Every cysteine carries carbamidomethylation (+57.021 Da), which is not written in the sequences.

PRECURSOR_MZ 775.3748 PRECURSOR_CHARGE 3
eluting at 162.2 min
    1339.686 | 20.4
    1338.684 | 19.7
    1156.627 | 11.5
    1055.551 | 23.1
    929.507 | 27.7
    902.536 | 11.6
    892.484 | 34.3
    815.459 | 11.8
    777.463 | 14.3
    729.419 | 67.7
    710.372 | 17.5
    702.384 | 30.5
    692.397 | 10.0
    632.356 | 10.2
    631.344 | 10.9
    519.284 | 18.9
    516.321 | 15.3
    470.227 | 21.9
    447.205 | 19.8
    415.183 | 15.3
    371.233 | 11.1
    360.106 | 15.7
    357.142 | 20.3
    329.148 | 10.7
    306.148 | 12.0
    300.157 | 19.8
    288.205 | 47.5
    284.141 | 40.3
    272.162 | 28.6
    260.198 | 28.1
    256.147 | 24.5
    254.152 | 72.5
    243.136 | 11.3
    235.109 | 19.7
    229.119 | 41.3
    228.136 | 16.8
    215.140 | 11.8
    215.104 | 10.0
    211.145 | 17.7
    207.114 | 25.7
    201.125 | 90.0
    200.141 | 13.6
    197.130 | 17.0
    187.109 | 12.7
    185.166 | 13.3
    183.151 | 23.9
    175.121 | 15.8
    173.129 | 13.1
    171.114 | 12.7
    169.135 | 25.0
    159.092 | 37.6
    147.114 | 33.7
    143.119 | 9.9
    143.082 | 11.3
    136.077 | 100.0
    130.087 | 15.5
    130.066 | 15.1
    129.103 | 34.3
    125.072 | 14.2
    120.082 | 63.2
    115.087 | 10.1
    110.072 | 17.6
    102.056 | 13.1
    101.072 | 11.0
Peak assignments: 147.114 is y1 | 260.198 is y2 | 519.284 is y5 | 632.356 is y6 | 729.419 is y7 | 892.484 is y8 | 1055.551 is y9 | 1338.684 is y11 | 229.119 is b2 | 300.157 is b3 | 415.183 is b4 | 129.103 is y1-H2O | 130.087 is y1-NH3 | 201.125 is a2 | 272.162 is a3 | 360.106 is internal DDE | 447.205 is internal PWY | 470.227 is internal PLSGD | 102.056 is E immonium | 136.077 is Y immonium | 159.092 is W immonium | 1339.686 is y11 13C
Candidates, best first:
* DLADVDDEIPWYYPLSGDLK: 0.99
PTMs: none
Formula: C107H154N22O36
Calculated monoisotopic mass: 2323.0896 Da
Bond coverage: 11 of 19
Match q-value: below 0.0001
From protein: Sterol 24-C-methyltransferase (ERG6, O74198)
Precursor neutral mass: 2323.103 Da
Another precursor seems to contribute: GTIVPVGLGATSLNINLADLDLR/3 at m/z 774.78, with 175.121 is y1 | 288.205 is y2 | 371.233 is b4 | 516.321 is y4 | 631.344 is y5 | 702.384 is y6 | 929.507 is y8

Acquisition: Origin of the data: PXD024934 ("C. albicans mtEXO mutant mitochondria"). The material is from Candida albicans. The sample: material: isolated mitochondria; extract: FASP trypsin digest. Digest: trypsin. Spectra from LTQ Orbitrap Elite, fragmentation method HCD.